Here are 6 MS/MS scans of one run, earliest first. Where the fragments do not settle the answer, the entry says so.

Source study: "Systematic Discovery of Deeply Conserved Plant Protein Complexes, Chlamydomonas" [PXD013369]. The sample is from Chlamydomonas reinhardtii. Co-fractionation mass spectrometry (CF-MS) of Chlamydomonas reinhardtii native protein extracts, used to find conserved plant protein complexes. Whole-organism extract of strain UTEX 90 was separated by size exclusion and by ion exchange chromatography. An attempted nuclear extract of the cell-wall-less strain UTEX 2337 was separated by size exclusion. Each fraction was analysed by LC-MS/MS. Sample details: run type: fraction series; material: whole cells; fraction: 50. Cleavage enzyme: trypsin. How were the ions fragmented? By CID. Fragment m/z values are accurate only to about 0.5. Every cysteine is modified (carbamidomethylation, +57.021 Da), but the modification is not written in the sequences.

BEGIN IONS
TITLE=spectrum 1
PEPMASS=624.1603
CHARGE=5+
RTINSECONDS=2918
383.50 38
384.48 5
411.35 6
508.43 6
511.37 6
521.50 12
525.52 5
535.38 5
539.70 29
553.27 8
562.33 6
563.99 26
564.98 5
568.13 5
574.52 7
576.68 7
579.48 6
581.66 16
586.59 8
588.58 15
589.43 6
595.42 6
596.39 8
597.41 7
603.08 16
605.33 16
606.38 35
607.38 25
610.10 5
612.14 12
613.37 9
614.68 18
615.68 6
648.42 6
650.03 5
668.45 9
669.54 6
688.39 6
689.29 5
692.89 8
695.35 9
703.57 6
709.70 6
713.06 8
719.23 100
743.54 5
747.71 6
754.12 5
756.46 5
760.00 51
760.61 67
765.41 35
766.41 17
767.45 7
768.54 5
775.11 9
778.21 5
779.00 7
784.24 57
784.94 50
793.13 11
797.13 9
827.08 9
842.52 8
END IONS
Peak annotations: none made
Candidates: no confident match
Observed mass: 3115.765 Da

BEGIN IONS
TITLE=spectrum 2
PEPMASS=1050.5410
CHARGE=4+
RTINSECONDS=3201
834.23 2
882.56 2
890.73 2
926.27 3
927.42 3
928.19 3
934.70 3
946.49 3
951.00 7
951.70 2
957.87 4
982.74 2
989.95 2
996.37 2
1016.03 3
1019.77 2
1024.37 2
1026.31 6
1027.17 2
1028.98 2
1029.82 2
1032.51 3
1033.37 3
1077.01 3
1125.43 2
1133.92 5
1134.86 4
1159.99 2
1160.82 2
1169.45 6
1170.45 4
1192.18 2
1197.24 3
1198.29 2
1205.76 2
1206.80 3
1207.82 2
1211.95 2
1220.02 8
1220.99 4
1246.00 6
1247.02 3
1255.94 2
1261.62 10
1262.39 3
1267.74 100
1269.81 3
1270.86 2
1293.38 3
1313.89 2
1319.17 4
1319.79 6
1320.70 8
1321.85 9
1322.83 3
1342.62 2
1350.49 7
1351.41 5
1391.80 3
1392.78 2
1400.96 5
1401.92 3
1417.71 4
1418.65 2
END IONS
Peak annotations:
1220.02,y21(2+)
1321.85,y23(2+)
Candidates:
1. ELGVPIIM(+15.99)HDYLTGGFTANTSLAIYCRDNGLLLHIHR with an M+2 precursor [low, 50%]
2. ELGVPIIM(+15.99)HDYLTGGFTANTSLAIYCRDN(+0.98)GLLLHIHR with an M+1 precursor [very low, 35%]
The extra dalton could be deamidation or an isotope peak.
Species: Chlamydomonas reinhardtii
Observed mass: 4198.135 Da (M+2 peak)

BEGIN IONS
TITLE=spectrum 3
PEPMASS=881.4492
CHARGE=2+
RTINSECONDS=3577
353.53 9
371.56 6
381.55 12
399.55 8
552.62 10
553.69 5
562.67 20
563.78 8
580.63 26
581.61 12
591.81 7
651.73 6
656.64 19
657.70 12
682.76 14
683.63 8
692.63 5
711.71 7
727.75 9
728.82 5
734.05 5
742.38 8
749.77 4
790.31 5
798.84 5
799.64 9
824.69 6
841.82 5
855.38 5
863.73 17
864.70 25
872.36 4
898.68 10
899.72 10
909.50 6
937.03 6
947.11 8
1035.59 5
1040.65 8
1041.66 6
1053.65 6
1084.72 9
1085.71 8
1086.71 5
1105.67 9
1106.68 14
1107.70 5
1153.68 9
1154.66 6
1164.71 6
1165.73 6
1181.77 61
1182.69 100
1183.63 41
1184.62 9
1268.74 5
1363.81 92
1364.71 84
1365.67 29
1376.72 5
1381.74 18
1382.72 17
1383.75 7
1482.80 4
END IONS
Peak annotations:
909.50,y8
1040.65,y9
1153.68,y10
1363.81,y12
399.55,b4
1105.67,b10
1268.74,b11
1381.74,b12
1482.80,b13
381.55,y4 or b4-H2O
682.76,y12(2+) or b12-H2O(2+)
1041.66,y9 M+1
1154.66,y10 M+1
1364.71,y12 M+1
1382.72,b12 M+1
Candidates:
1. ELGVPIIMHDYLTGGF [very high, 99%]
Formula: C82H124N18O23S
Monoisotopic mass: 1760.8807 Da
Precursor mass error: +1.8 ppm
Cleavages seen: 8 of 15
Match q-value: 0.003
Species: Chlamydomonas reinhardtii
Observed mass: 1760.884 Da
Order not fixed by the main ion series: E1-V4, P5-I6, H9-D10, G14-F16

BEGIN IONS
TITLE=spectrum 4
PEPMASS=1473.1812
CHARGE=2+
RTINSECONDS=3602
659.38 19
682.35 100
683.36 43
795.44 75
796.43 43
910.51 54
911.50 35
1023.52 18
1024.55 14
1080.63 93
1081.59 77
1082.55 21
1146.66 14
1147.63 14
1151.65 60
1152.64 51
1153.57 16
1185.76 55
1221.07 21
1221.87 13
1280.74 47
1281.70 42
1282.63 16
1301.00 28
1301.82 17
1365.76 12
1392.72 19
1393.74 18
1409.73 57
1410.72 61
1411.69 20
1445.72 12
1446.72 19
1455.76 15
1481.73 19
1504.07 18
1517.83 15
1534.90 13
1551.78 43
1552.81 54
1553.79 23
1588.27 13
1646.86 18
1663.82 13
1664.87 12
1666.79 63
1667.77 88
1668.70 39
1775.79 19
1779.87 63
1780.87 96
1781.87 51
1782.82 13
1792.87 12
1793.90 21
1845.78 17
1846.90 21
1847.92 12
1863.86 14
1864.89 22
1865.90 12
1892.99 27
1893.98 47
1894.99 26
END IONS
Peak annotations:
682.35,y5
795.44,y6
910.51,y7
1080.63,y9
1151.65,y10
1280.74,y11
1409.73,y12
1551.78,y14
1666.79,y15
1779.87,y16
1892.99,y17
1392.72,b12
1663.82,b15
1792.87,b16
1863.86,b17
1146.66,b10-H2O
1445.72,b13-H2O
1023.52,y8 or a9
683.36,y5 M+1
796.43,y6 M+1
911.50,y7 M+1
1081.59,y9 M+1
1152.64,y10 M+1
1281.70,y11 M+1
1393.74,b12 M+1
1410.72,y12 M+1
1664.87,b15 M+1
Candidates:
1. TIECPADTYILDAAEEAGLDLPYSCR with an M+2 precursor [very high, 99%]
Formula: C126H195N31O46S2
Monoisotopic mass: 2942.3314 Da
Cleavages seen: 11 of 25
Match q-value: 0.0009
Species: Chlamydomonas reinhardtii
Observed mass: 2944.348 Da (M+2 peak)
Order not fixed by the main ion series: T1-Y9, G18-L19, P22-R26

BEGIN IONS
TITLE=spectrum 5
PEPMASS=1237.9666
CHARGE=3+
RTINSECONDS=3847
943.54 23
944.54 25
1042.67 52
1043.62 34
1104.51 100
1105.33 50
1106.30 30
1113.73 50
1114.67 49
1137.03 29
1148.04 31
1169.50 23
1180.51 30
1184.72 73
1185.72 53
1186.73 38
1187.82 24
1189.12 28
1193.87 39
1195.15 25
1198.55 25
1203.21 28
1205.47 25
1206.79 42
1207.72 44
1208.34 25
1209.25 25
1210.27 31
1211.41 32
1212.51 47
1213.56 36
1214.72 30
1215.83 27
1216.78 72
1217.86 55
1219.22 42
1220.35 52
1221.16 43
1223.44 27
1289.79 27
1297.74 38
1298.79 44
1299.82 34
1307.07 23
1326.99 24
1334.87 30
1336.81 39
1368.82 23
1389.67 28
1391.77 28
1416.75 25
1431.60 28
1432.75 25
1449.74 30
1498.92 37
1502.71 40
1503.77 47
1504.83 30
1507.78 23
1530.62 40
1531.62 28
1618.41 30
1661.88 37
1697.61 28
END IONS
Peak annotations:
1042.67,y10
1113.73,y11
1184.72,y12
1297.74,y13
1368.82,y14
1104.51,y22(2+)
1148.04,y23(2+)
1216.78,b12
1502.71,b15
1206.79,b24(2+)
1298.79,b26(2+)
1391.77,b28(2+)
1289.79,b26-H2O(2+)
1043.62,y10 M+1
1185.72,y12 M+1
1217.86,b12 M+1
Candidates:
1. ALYEGPKGEEAAAQSPPTDDLAEALAADLEALLAAAR with an M+3 precursor [high, 90%]
Formula: C161H258N42O58
Monoisotopic mass: 3707.8530 Da
Cleavages seen: 9 of 36
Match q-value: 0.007
Species: Chlamydomonas reinhardtii
Observed mass: 3710.878 Da (M+3 peak)
Order not fixed by the main ion series: A1-A12, A13-Q14, P16-E23, L29-R37

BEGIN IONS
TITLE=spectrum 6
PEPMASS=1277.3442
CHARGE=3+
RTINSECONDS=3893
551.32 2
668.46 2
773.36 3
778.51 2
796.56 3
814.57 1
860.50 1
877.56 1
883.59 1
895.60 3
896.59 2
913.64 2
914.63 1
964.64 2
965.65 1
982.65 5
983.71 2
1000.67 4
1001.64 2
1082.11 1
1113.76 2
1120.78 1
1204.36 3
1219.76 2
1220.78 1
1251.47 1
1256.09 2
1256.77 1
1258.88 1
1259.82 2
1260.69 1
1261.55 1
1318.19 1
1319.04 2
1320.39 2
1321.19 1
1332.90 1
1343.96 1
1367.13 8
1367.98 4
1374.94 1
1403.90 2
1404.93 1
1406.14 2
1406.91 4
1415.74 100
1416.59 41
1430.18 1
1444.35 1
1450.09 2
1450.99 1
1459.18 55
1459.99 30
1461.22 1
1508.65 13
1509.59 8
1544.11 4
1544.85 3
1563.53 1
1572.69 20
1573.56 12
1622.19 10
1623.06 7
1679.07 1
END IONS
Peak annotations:
1219.76,y10
1367.13,y26(2+)
1415.74,y27(2+)
1459.18,y28(2+)
1508.65,y29(2+)
1544.11,y30(2+)
1572.69,y31(2+)
1622.19,y32(2+)
1000.67,b11
796.56,b9-H2O
895.60,b10-H2O
982.65,b11-H2O
896.59,b10-H2O M+1
983.71,b11-H2O M+1
1001.64,b11 M+1
1220.78,y10 M+1
Candidates:
1. EGSVTIVGAVSPPGGDFSDPVTAATLAIVQVFWGLDKK with an M+1 precursor [low, 60%]
2. EGSVTIVGAVSPPGGDFSDPVTAATLAIVQ(+0.98)VFWGLDKK [very low, 30%]
The extra dalton could be deamidation or an isotope peak.
Species: Chlamydomonas reinhardtii
Observed mass: 3829.011 Da (M+1 peak)